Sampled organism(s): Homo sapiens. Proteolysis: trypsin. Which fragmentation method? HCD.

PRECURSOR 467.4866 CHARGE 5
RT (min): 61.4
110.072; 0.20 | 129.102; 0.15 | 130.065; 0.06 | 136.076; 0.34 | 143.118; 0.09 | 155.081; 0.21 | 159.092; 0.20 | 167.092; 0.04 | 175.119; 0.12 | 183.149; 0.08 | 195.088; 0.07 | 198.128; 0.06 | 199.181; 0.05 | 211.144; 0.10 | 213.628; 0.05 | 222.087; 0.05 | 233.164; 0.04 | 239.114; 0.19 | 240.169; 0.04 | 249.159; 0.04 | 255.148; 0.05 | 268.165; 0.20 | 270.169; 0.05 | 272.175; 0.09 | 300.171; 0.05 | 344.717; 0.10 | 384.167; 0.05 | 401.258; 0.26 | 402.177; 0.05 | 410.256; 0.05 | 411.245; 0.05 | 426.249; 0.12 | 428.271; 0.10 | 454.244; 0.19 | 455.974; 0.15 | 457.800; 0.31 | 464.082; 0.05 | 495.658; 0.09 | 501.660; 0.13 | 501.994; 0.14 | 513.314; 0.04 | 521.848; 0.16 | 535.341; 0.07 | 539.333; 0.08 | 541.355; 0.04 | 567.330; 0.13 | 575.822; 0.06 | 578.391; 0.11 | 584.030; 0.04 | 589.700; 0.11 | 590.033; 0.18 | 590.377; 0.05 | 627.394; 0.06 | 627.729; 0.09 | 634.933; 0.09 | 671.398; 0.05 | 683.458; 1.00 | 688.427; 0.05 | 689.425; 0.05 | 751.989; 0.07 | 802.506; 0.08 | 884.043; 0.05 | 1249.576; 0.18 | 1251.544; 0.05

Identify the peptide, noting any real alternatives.
PGLWLYTHPLIKLLFLPRR (confidence 0.99)

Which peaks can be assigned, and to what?
y1 175.119, y3 428.271, y4 541.355, y5 688.427, y5(2+) 344.717, y6(2+) 401.258, y7(2+) 457.800, y8(2+) 521.848, y9(2+) 578.391, y10(2+) 634.933, y11(2+) 683.458, y11(3+) 455.974, y12(2+) 751.989, y12(3+) 501.660, y13(2+) 802.506, y13(3+) 535.341, y14(2+) 884.043, y14(3+) 589.700, y15(3+) 627.394, y16(3+) 689.425, b2 155.081, b3 268.165, b4 454.244, b5 567.330, y3-NH3 411.245, y5-NH3 671.398, a3 240.169, a4 426.249, a5 539.333, precursor-NH3(5+) 464.082, int PL-CO 183.149, int PL 211.144, int TH 239.114, int LW-CO 272.175, int LW 300.171, int YTH-H2O 384.167, int YTH 402.177, immonium H 110.072, immonium Y 136.076, immonium W 159.092, y12(3+)+i 501.994, y14(3+)+i 590.033, y15(3+)+i 627.729